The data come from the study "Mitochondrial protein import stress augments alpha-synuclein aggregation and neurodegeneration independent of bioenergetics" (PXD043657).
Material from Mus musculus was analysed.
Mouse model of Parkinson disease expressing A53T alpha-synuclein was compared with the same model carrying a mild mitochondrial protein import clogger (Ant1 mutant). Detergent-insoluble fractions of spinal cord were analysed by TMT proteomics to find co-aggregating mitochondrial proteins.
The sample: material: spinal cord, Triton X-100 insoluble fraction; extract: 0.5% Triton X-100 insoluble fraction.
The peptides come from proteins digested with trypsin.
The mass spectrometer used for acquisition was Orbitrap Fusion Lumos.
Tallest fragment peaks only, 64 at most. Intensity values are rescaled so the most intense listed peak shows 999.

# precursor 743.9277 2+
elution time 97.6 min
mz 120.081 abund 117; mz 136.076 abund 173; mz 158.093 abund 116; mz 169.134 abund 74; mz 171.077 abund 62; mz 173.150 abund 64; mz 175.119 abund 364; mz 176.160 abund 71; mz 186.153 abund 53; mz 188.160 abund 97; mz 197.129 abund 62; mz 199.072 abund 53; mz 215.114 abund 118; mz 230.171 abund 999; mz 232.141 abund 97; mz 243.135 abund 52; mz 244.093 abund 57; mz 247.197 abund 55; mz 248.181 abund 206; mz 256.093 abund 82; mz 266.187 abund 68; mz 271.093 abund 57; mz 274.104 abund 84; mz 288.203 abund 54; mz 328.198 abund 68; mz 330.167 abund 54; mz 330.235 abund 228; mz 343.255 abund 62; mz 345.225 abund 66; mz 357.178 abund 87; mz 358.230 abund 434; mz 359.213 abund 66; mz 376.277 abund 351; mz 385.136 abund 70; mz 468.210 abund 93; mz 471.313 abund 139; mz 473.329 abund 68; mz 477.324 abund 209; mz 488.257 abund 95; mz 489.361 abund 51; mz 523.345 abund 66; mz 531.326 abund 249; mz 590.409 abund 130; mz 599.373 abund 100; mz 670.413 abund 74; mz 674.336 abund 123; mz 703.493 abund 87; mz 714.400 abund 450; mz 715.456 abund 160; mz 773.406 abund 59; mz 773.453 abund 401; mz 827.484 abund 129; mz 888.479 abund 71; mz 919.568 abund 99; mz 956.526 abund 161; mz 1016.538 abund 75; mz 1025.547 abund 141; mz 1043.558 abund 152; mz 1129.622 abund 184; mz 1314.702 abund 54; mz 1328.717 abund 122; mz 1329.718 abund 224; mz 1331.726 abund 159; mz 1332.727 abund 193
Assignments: 175.119 y1 +R, 232.141 y2 +G, 345.225 y3 +I, 531.326 y5 +SV, 773.453 y7 +LE, 888.479 y8 +D, 1016.538 y9 +Q, 1129.622 y10 +L, 358.230 b1 +(tmt)-Q, 471.313 b2 +L, 599.373 b3 +Q, 714.400 b4 +D, 827.484 b5 +L, 956.526 b6 +E, 1043.558 b7 +S, 158.093 y1-NH3, 215.114 y2-NH3, 328.198 y3-NH3, 1025.547 b7-H2O, 330.235 a1, 243.135 internal-LE, 244.093 internal-QD, 330.167 internal-LES, 357.178 internal-LQD, 230.171 whole tag
Ranking:
#1 (tmt)-QLQDLESVIGR [almost certain]
Calculated mass: 1485.8354 Da | Share of listed intensity explained: 55% | Protein: Keratin-like protein KRT222 (Krt222, Q8CCX5) | Location: 93-103 | Measured neutral mass: 1485.841 Da | Termini: one end was not made by the enzyme | Residues the ladder does not order: none